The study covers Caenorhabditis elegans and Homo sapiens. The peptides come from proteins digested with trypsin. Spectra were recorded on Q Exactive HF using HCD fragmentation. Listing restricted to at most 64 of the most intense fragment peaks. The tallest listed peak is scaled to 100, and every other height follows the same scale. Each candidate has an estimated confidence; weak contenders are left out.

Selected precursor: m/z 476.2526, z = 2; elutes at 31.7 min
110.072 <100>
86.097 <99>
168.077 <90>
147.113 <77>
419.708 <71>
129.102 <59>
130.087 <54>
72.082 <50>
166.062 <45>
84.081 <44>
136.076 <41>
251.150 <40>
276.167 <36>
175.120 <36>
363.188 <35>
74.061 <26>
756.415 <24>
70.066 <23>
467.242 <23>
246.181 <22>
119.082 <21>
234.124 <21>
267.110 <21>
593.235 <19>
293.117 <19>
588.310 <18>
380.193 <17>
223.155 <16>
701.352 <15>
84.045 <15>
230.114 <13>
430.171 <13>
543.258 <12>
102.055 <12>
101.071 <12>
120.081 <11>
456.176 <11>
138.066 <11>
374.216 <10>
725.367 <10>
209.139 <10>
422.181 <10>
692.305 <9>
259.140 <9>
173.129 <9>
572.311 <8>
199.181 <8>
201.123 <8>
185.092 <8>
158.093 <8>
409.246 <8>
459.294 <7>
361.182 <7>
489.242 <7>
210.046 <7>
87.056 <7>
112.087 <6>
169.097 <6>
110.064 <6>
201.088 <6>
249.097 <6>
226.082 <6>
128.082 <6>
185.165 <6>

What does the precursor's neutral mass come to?
(m/z − 1.00728) × 2 = 950.491 Da.

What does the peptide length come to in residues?
The peptide has 7 residues.

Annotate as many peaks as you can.
y1 at 147.113, y2 at 246.181, y3 at 409.246, y4 at 572.311, y5 at 701.352, y6^2 at 419.708, b2 at 251.150, b3 at 380.193, b4 at 543.258, y1-18 at 129.102, y1-17 at 130.087, a2 at 223.155, p-18^2 at 467.242, internal HE-18 at 249.097, internal HE at 267.110, internal HEY at 430.171, internal EYY at 456.176, internal HEYY at 593.235, imm(V) at 72.082, imm(E-18) at 84.045, imm(K-17) at 84.081, imm(L/I) at 86.097, imm(E) at 102.055, imm(H) at 110.072, imm(Y) at 136.076

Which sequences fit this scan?
IHEYYVK, 98%

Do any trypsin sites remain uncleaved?
No missed sites.